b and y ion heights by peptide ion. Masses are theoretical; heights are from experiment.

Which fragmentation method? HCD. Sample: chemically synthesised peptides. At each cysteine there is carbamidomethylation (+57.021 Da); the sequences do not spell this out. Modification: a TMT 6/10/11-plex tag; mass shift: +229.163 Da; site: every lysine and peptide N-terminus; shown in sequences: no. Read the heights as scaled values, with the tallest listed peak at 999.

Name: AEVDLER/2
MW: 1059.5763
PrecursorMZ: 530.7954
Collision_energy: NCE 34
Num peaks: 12
175.119 649 y1
301.207 50 b1
304.162 20 y2
417.246 709 y3
430.250 160 b2
529.318 100 b3
532.273 40 y4
631.341 90 y5
644.345 999 b4
757.429 230 b5
760.384 60 y6
886.472 290 b6

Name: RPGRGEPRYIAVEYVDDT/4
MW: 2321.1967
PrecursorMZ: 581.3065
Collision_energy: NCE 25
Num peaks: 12
120.066 200 y1
235.092 180 y2
350.119 60 y3
441.759 70 b6^2
527.977 50 b12^3
570.992 529 b13^3
625.346 909 b14^3
658.369 769 b15^3
696.711 999 b16^3
735.053 819 b17^3
855.984 30 b13^2
937.515 50 b14^2

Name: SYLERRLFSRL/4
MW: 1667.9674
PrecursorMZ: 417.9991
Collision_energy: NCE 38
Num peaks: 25
132.102 30 y1
288.203 40 y2
316.535 220 y7^3
317.202 919 b1
345.536 150 b6^3
359.549 30 y8^3
375.235 280 y3
383.231 10 b7^3
396.248 60 y6^2
397.244 50 y9^3
432.254 30 b8^3
439.750 40 b5^2
451.598 50 y10^3
461.264 190 b9^3
480.266 999 b2
513.298 40 b10^3
517.801 120 b6^2
522.303 410 y4
538.820 20 y8^2
574.343 30 b7^2
593.350 130 b3
595.362 10 y9^2
635.388 120 y5
691.393 40 b9^2
722.392 90 b4

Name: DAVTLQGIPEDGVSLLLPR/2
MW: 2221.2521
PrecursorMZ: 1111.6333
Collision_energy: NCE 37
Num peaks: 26
175.119 60 y1
272.172 240 y2
345.197 440 b1
385.256 90 y3
416.234 599 b2
498.340 50 y4
515.303 659 b3
598.338 180 y11^2
611.424 60 y5
616.350 599 b4
698.456 60 y6
729.434 320 b5
854.546 999 y8
857.493 340 b6
914.514 569 b7
969.573 120 y9
1027.599 400 b8
1098.615 20 y10
1195.668 589 y11
1253.694 20 b10
1308.752 40 y12
1365.774 190 y13
1368.721 20 b11
1493.832 50 y14
1606.916 50 y15
1707.964 60 y16

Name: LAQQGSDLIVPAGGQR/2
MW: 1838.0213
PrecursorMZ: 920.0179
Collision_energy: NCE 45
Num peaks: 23
175.119 509 y1
303.178 60 y2
343.254 999 b1
360.199 60 y3
399.235 20 y8^2
414.291 639 b2
417.220 110 y4
488.258 60 y5
542.350 420 b3
585.310 490 y6
670.409 160 b4
684.379 130 y7
727.430 80 b5
797.463 70 y8
814.462 50 b6
910.547 310 y9
929.489 729 b7
1025.574 40 y10
1042.573 110 b8
1112.606 10 y11
1155.657 20 b9
1169.627 40 y12
1496.782 10 y15

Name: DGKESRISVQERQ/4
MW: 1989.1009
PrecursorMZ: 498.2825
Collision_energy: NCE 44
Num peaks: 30
147.076 381 y1
303.178 447 y2
330.177 26 y5^2
345.197 500 b1
377.889 329 b6^3
380.242 644 b3^2
402.219 79 b2
415.584 53 b7^3
432.220 342 y3
444.594 276 b8^3
444.763 999 b4^2
477.617 131 b9^3
488.279 592 b5^2
508.286 26 y8^2
520.303 302 b10^3
549.311 197 y12^3
551.802 302 y9^2
560.279 329 y4
563.318 368 b11^3
566.330 26 b6^2
615.351 26 b12^3
616.323 39 y10^2
622.872 39 b7^2
659.347 171 y5
666.388 39 b8^2
715.922 26 b9^2
746.379 315 y6
779.951 26 b10^2
844.473 13 b11^2
859.463 145 y7

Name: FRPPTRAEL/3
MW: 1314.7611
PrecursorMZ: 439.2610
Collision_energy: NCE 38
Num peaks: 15
132.102 456 y1
261.145 12 y2
267.173 999 b2^2
315.700 111 b3^2
343.695 99 y6^2
364.226 37 b4^2
377.239 518 b1
392.222 271 y7^2
414.750 197 b5^2
528.319 49 b7^2
533.340 111 b2
589.330 259 y5
686.383 777 y6
783.436 740 y7
828.493 25 b5

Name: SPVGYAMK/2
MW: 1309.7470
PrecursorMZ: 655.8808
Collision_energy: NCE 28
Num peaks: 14
317.202 999 b1
376.276 220 y1
414.255 20 b2
497.783 180 y7^2
507.316 130 y2
513.323 320 b3
570.345 150 b4
578.353 200 y3
733.408 110 b5
741.417 140 y4
798.438 400 y5
804.445 90 b6
897.507 40 y6
994.559 599 y7

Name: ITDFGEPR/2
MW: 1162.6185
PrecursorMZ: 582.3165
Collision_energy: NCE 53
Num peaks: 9
175.119 869 y1
272.172 999 y2
343.254 190 b1
444.302 60 b2
458.236 20 y4
559.329 450 b3
605.304 100 y5
706.397 30 b4
763.419 30 b5